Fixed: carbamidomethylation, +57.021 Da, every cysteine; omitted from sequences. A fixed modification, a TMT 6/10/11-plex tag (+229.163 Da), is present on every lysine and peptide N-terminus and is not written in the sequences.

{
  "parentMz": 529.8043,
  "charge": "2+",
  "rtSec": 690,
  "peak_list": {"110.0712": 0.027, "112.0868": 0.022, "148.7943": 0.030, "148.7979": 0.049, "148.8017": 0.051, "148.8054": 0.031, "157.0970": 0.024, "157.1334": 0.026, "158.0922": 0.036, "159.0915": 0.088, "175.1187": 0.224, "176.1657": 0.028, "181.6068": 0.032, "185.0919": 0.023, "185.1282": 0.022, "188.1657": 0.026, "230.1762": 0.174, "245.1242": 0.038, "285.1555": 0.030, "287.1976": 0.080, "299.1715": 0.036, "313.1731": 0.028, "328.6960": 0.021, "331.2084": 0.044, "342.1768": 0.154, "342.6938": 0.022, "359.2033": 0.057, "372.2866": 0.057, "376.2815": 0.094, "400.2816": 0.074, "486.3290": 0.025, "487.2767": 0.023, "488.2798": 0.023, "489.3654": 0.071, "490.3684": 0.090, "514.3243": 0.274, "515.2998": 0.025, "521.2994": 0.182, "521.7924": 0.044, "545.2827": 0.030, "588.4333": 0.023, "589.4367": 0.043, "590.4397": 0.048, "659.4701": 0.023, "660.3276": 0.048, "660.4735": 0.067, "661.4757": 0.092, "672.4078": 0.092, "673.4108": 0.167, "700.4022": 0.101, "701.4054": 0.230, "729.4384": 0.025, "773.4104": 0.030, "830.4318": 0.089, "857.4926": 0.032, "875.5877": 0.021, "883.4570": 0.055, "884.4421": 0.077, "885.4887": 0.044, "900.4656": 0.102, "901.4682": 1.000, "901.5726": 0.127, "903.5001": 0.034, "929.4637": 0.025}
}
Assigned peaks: 175.1187 is y1 +R; 359.2033 is y3 +PS; 545.2827 is y4 +W; 400.2816 is b2 +GI; 514.3243 is b3 +N; 700.4022 is b4 +W; 158.0922 is y1-NH3; 245.1242 is y2-NH3; 342.1768 is y3-NH3; 372.2866 is a2; 486.3290 is a3; 672.4078 is a4; 112.0868 is imm(R-NH3); 159.0915 is imm(W)
Suggested sequence: GINWPSR (very likely, 85%)
Modifications: only the fixed ones
Monoisotopic mass: 1057.5872 Da
Precursor error: +6.5 ppm
Intensity explained: 25%
Backbone bonds with an ion: 4 of 6
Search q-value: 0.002
Neutral mass: 1057.594 Da
Cleavage: one end was not made by the enzyme
Order not shown by the fragments: G1-I2, P5-S6

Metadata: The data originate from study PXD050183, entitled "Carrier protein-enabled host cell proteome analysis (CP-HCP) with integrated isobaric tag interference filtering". This sample is of Escherichia coli origin. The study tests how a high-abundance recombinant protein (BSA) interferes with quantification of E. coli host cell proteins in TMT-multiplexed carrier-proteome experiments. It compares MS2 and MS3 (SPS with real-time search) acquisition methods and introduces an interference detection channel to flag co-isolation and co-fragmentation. Conditions of this sample: strain: DH5-alpha; material: cell lysate digest; medium: LB broth. Peptides were produced with trypsin as the protease. Spectra were acquired by HCD fragmentation; the instrument was Orbitrap Fusion.